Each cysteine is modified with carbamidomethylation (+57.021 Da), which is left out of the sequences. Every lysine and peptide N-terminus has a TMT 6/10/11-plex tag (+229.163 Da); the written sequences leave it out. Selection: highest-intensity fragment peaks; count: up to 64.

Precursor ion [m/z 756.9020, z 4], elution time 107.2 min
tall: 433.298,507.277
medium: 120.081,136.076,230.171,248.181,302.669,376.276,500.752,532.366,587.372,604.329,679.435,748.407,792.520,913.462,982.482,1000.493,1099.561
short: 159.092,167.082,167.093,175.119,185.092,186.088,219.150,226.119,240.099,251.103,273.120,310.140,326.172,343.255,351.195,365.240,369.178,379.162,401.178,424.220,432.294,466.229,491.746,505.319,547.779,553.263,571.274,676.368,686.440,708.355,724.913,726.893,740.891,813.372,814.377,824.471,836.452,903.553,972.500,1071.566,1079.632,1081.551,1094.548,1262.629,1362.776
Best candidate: YGGPPPDSVYSGQQPSVGTEIFVGK, probability 99%
Modified residues: only the fixed ones | Theoretical neutral mass: 3023.5646 Da | Mass error: +4.7 ppm | Bond coverage: 13 of 24 | Organism: Mus musculus | Neutral mass: 3023.579 Da | Order taken from the database: Y1-G3, P5-D7, S11-Q14, P15-V17, G18-E20
What each peak is:
imm F: 120.081
imm Y: 136.076
int(PS-H2O): 167.082
int(PS): 185.092
int(GQ): 186.088
int(QP): 226.119
whole tag: 230.171
int(YS): 251.103
int(SGQ): 273.120
int(PPD): 310.140
a1+: 365.240
y1+: 376.276
int(SGQQ): 401.178
y2+: 433.298
b3+: 507.277
y3+: 532.366
int(PSVGTE): 571.274
b4+: 604.329
y4+: 679.435
y5+: 792.520
y6-H2O+: 903.553
b7+: 913.462
a8+: 972.500
b8-H2O+: 982.482
b8+: 1000.493
a9+: 1071.566
y8+: 1079.632
b9-H2O+: 1081.551
b9+: 1099.561
b10+: 1262.629
y11+: 1362.776

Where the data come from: Sample from Mus musculus. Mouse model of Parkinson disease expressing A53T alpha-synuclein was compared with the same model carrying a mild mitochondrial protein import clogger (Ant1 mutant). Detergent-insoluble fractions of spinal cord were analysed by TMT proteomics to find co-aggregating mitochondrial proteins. Sample details: material: spinal cord, Triton X-100 insoluble fraction; extract: 0.5% Triton X-100 insoluble fraction. The digestion used trypsin. The measurements were made on Orbitrap Fusion Lumos.